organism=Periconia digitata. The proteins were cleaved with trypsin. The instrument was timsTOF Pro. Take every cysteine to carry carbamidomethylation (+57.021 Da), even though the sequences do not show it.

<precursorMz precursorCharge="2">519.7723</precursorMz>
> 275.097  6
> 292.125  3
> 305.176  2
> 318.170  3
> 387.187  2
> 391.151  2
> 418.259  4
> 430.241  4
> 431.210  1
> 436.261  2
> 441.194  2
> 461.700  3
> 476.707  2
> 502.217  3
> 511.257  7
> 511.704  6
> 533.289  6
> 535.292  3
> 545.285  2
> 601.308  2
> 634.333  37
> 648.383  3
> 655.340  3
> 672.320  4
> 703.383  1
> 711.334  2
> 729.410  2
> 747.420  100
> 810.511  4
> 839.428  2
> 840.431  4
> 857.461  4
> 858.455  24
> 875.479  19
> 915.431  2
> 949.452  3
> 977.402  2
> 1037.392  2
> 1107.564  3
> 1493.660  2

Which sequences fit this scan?
YQITDITGK
Confidence: 0.99

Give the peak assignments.
y7	747.420
y6	634.333
y8-NH3	858.455
y8	875.479
precursor-NH3^2+	511.257
b2-NH3	275.097
y5	533.289
y8-H2O	857.461
y4	418.259
b2	292.125
y7-H2O	729.410
y3	305.176
TDIT internal	431.210

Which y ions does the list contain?
y3, y4, y5, y6, y7 and y8.

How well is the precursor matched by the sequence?
Taking 519.7769 as the calculated m/z, the error equals -8.9 ppm.

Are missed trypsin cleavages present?
No missed cleavages.